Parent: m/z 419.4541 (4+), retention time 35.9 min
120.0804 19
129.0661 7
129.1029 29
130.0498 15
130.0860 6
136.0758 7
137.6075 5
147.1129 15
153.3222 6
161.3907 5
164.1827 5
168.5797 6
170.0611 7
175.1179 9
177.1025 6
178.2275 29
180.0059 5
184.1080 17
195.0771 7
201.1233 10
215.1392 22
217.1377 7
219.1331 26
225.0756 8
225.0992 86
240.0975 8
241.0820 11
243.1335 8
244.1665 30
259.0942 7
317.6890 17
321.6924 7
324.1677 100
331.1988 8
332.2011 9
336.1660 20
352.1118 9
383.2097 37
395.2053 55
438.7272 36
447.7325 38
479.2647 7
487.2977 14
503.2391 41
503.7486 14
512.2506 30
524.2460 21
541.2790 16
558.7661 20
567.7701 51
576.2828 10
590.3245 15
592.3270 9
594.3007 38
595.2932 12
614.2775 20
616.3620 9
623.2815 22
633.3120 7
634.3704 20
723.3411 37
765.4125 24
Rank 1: SHVAEQEEMFRSPK
How sure: 0.99
Mods: none
Calculated mass: 1673.7832 Da
Matched intensity: 59%
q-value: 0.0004
Source protein: Inter-alpha-trypsin inhibitor heavy chain H4 (ITIH4, Q3T052)
Precursor neutral mass: 1673.787 Da
Peptide ends: one end was not made by the enzyme
Peak identities:
120.0804 → Imm-F
129.1029 → y1-H2O
130.0860 → y1-NH3
147.1129 → y1
225.0992 → b2
241.0820 → int(EE-H2O)
244.1665 → y2
259.0942 → int(EE)
317.6890 → y5²⁺
324.1677 → b3
331.1988 → y3
383.2097 → y6²⁺
395.2053 → b4
438.7272 → y7-H2O²⁺
447.7325 → y7²⁺
487.2977 → y4
503.2391 → y8-H2O²⁺
512.2506 → y8²⁺
524.2460 → b5
567.7701 → y9-NH3²⁺
576.2828 → y9²⁺
616.3620 → y5-H2O
634.3704 → y5
765.4125 → y6

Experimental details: organism=Mus musculus. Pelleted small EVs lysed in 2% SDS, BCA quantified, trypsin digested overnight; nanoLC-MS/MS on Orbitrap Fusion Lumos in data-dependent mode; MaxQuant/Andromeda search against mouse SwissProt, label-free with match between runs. Sample conditions: strain: MIN6; material: small extracellular vesicles from beta cells; treatment: pro-inflammatory cytokines. The protease used was trypsin. Fragmentation was carried out by HCD, with Orbitrap Fusion Lumos as the instrument.